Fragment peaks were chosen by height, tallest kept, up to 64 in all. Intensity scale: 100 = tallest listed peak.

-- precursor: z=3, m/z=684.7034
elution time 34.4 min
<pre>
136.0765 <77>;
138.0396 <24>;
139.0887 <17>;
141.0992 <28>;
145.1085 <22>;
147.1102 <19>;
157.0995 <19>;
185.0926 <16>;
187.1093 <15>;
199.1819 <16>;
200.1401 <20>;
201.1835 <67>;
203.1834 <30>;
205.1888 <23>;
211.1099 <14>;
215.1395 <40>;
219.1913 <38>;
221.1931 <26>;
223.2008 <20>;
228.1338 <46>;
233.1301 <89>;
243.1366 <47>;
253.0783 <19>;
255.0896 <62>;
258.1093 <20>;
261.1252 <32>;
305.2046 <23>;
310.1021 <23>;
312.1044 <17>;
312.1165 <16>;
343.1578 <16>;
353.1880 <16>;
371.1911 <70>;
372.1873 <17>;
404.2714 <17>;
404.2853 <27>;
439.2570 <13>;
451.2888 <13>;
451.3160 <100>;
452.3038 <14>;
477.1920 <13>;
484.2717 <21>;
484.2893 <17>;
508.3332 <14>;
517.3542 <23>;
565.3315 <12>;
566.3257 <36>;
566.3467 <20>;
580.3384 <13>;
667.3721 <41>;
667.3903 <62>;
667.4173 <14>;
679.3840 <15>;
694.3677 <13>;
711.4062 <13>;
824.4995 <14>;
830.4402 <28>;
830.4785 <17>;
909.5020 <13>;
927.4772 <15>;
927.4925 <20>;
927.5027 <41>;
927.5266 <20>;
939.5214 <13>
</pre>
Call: LEQLLNLDVSPYTDK(+304.21), 99%
Chemical formula: C85[13C]7H150N21[15N]O30
Theoretical neutral mass: 2051.1093 Da
Matched intensity: 36%
Measured neutral mass: 2051.088 Da
Residues whose order the peaks leave open: L1-E2, L5-N6, V9-S10
Identified fragments: 451.3160 = y1, 566.3467 = y2, 667.3903 = y3, 830.4402 = y4, 927.5027 = y5, 243.1366 = b2, 371.1911 = b3, 484.2717 = b4, 711.4062 = b6, 824.4995 = b7, 939.5214 = b8, 909.5020 = y5-H2O, 353.1880 = b3-H2O, 580.3384 = b5-NH3, 694.3677 = b6-NH3, 215.1395 = a2, 343.1578 = int. NLD, 136.0765 = imm. Y

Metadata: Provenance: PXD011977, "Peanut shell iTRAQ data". The specimen is from Arachis hypogaea. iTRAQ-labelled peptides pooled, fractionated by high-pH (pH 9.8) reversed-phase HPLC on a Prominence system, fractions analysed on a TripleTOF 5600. Conditions of this sample: run type: fraction series; material: shell; extract: high-pH reversed-phase peptide fraction; itraq channels: mixed treatment conditions. The digesting enzyme was trypsin. MS instrument: TripleTOF 5600.